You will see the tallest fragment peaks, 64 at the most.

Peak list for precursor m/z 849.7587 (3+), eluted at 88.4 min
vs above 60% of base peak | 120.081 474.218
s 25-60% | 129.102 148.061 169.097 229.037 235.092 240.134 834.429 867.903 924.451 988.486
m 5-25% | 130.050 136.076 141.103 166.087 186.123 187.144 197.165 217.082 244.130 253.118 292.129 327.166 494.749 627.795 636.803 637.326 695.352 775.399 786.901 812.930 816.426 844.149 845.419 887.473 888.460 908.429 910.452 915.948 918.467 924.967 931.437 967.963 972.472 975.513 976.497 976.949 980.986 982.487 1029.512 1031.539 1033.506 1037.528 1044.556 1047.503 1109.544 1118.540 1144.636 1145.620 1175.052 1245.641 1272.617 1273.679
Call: KAK[+57.0215]PYEGSILEADC[+57.0215]DILIPAASE - 25%; K[+57.0215]AKPYEGSILEADC[+57.0215]DILIPAASE - 20%; KAKPYE[+57.0215]GSILEADC[+57.0215]DILIPAASE - 20%; [+57.0215]-KAKPYEGSILEADC[+57.0215]DILIPAASE - 10%
These differ only in where the modification sits.
Precursor neutral mass: 2546.254 Da
Explained peaks for the leading candidate: 474.218: y5 | 867.903: b15++ | 240.134: int(PAA) | 235.092: y2 | 148.061: y1 | 924.451: b16++ | 980.986: b17++ | 1144.636: b10 | 327.166: int(PAAS) | 1273.679: b11 | 136.076: Y immonium | 972.472: b17-NH3++ | 217.082: y2-H2O | 1037.528: b18++ | 130.050: y1-H2O | 918.467: b8

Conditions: The sample derives from Homo sapiens. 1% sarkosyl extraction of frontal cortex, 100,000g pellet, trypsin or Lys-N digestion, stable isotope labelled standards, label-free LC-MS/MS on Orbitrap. Sample conditions: material: frontal cortex; clinical group: Alzheimer's disease. Digested with Lys-N. MS/MS on Orbitrap Eclipse, fragmentation by HCD.